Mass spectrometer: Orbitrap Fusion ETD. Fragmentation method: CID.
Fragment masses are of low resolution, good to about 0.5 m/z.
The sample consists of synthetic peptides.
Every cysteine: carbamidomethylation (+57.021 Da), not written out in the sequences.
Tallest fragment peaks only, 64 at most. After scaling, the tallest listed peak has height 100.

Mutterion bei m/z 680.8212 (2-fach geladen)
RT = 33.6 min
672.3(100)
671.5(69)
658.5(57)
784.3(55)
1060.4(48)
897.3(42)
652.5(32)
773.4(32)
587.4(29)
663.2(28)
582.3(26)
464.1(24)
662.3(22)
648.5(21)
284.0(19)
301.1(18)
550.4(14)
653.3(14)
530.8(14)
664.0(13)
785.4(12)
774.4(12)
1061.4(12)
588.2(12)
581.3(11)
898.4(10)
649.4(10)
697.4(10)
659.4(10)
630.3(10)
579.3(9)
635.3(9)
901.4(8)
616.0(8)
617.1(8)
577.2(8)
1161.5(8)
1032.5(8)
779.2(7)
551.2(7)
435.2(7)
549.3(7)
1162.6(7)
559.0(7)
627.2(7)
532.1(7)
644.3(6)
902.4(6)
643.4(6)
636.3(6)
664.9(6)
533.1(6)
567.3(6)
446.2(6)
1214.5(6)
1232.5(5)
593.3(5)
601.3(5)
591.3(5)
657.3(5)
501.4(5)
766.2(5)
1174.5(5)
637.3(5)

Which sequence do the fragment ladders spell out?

With a charge of 2+, the precursor at m/z 680.8212 amounts to 1359.628 Da as a neutral molecule.

In the y series, reading runs from the C-terminus and begins at water plus a proton (19.018):
y ion 435.2: +416.2 = residues not identified by this step
y ion 582.3: +147.1 = F
y ion 697.4: +115.1 = D
y ion 784.3: +86.9 = S
y ion 897.3: +113.0 = L/I
y ion 1060.4: +163.1 = Y
y ion 1174.5: +114.1 = N
Interval from the last y ion to the full peptide (MH+): 186.1 = W

The b series goes from the N-terminus, and its starting value is a proton (1.007):
b2 301.1: +300.1 = a gap that could be H + Y, or N + W
b3 464.1: +163.0 = Y
b4 577.2: +113.1 = L/I
b6 779.2: +202.0 = a gap that could be A + M, or D + S, or T + T
b ion 1214.5: +435.3 = residues not identified by this step
What remains between the final b ion and the whole peptide (MH+, less water)? 128.1 = K/Q

Between the cleavages of b 1214.5 and y 435.2, by the precursor mass: 288.1 = a gap that could be C(+57.02) + K/Q

That gives WNYLSDF<288.1>(K/Q); these steps do not settle the rest. L is written for L/I.

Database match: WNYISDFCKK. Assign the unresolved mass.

The gap of 288.1 is C(cam)K, calculated 288.126.
The peptide's calculated mass is 1359.628 Da.

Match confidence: 0.99
Ion assignments:
435.2  y3
582.3  y4
697.4  y5
784.3  y6
897.3  y7
1060.4  y8
530.8  y8++
1174.5  y9
301.1  b2
464.1  b3
577.2  b4
779.2  b6
1214.5  b9
766.2  y6-H2O
284.0  b2-NH3
446.2  b3-H2O
549.3  a4
671.5  parent-H2O++
785.4  y6 13C
898.4  y7 13C
1061.4  y8 13C